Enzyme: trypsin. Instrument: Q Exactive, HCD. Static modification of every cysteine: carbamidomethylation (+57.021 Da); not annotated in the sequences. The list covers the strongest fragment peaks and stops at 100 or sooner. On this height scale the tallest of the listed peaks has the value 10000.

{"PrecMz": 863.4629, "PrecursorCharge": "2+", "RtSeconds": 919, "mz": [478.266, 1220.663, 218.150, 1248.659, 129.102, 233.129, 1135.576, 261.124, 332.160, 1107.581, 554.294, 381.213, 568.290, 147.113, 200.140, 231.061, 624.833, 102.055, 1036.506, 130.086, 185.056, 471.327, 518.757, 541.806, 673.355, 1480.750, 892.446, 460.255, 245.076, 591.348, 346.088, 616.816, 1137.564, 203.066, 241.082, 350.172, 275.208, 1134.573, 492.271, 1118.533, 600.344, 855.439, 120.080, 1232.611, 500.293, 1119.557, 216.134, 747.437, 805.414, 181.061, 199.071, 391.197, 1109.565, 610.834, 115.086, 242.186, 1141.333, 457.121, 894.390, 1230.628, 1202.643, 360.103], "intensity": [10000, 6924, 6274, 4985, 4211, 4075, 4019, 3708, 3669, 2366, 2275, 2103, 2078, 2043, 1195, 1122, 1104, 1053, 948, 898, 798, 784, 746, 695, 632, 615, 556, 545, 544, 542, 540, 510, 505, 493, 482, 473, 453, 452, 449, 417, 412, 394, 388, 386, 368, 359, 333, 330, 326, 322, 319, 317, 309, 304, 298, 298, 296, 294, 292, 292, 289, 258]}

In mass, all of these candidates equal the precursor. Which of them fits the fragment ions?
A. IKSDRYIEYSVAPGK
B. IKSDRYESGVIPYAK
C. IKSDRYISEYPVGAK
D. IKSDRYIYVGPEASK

B, i.e. IKSDRYESGVIPYAK. Matched fragment ions of the b and y series: 3 for A, 16 for B, 4 for C and 3 for D.

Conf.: 98%
Ions assigned: y4 (478.266); a11 (1220.663); y2 (218.150); b11 (1248.659); y1-H2O (129.102); int. PY-CO (233.129); b10 (1135.576); int. PY (261.124); int. PYA (332.160); a10 (1107.581); y3 (381.213); b10²⁺ (568.290); y1 (147.113); y2-H2O (200.140); b11²⁺ (624.833); imm. E (102.055); b9 (1036.506); y1-NH3 (130.086); int. SD-H2O (185.056); b9²⁺ (518.757); b12²⁺ (673.355); b7 (892.446); y4-H2O (460.255); y5 (591.348); int. SD (203.066); b5 (600.344); int. KS (216.134); y7 (747.437); b2 (242.186)